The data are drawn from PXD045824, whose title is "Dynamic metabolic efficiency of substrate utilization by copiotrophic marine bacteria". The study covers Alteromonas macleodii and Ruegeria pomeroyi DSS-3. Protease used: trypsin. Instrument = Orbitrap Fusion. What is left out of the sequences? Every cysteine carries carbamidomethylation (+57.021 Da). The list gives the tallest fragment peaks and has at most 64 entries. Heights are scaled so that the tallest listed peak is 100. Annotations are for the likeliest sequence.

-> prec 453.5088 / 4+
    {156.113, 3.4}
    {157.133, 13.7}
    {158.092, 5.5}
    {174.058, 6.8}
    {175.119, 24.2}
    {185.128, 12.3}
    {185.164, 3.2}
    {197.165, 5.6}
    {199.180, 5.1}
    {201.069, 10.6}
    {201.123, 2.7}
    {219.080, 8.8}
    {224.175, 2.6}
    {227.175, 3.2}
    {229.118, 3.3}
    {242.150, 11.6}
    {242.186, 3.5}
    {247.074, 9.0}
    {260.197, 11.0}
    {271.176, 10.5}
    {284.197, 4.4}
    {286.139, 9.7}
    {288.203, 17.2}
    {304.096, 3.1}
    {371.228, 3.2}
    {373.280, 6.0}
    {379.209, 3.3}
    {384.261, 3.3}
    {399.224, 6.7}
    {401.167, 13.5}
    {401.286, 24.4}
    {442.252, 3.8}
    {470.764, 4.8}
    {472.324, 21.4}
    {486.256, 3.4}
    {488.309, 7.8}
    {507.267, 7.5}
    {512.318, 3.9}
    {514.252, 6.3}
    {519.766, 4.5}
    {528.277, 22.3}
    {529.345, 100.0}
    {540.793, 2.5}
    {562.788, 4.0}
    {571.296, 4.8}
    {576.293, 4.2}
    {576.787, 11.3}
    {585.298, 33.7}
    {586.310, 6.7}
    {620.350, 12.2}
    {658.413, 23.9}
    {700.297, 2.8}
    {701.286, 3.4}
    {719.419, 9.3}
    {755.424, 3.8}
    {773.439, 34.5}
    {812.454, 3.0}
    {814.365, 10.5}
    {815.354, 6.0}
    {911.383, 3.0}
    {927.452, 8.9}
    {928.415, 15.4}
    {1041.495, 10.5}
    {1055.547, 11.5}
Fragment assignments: internal AL-CO (157.133), y1-NH3 (158.092), y1 (175.119), internal AL (185.128), internal LL-CO (199.180), internal LD-CO (201.123), b2-H2O (224.175), internal LL (227.175), internal LD (229.118), internal IGA (242.150), b2 (242.186), y2-NH3 (271.176), y2 (288.203), y3-NH3 (384.261), y3 (401.286), b8^2 (442.252), b9^2 (470.764), y4 (472.324), y14^3 (486.256), y5-NH3 (512.318), b10-NH3^2 (519.766), b10^2 (528.277), y5 (529.345), b11-H2O^2 (576.293), b11-NH3^2 (576.787), b11^2 (585.298), b7 (812.454), b10 (1055.547)
Putative IDs:
1. KLLDRGEAGDNIGALLR - confident, 99%
Modified residues: none; Calculated monoisotopic mass: 1810.0061 Da; Precursor error: -0.0 ppm; Share of listed intensity explained: 56%; Bonds covered: 12 of 16; Protein's organism: Ruegeria pomeroyi; Neutral mass: 1810.006 Da; Order not fixed by the main ion series: K1-L2, D4-E7